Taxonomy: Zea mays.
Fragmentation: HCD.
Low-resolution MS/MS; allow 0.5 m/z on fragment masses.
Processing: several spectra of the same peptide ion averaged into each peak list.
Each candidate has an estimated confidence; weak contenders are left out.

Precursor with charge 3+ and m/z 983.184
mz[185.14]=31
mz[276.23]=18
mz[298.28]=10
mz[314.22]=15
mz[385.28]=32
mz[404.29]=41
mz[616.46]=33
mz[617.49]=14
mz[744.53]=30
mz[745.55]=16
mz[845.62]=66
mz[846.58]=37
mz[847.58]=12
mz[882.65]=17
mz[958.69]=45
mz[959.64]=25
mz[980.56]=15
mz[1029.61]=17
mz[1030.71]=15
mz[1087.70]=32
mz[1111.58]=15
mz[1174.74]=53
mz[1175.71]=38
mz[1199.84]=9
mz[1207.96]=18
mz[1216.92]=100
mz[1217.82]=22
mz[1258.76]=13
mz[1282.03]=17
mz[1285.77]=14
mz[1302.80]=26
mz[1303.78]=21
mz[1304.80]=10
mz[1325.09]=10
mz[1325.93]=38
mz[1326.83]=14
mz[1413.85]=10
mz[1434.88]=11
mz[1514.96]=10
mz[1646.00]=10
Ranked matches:
1. IALSMPLRFPTN[+0.9840]ATMQSEITQLVQTR, probability 90%
2. IALSMPLRFPTNATMQ[+0.9840]SEITQLVQTR, probability 10%
Same sequence; the site is what is uncertain.
Mods: deamidation on N12
Calculated monoisotopic mass: 2946.5307 Da
Bond coverage: 18 of 25
Residues the ladder does not order: I1-A2, P6-L7, P10-A13, L22-V23, T25-R26
Fragment annotation (best match):
- 185.14: b2
- 276.23: y2
- 298.28: b3
- 385.28: b4
- 404.29: y3
- 616.46: y5
- 617.49: y5 iso1
- 744.53: y6
- 745.55: y6 iso1
- 845.62: y7
- 846.58: y7 iso1
- 882.65: b8
- 958.69: y8
- 959.64: y8 iso1
- 1029.61: b9
- 1087.70: y9
- 1111.58: y19²⁺
- 1174.74: y10
- 1175.71: y10 iso1
- 1199.84: a11
- 1216.92: y21²⁺
- 1282.03: y22²⁺
- 1285.77: y11-NH3
- 1302.80: y11
- 1303.78: y11 iso1
- 1325.93: y23²⁺
- 1413.85: b13
- 1514.96: b14
- 1646.00: b15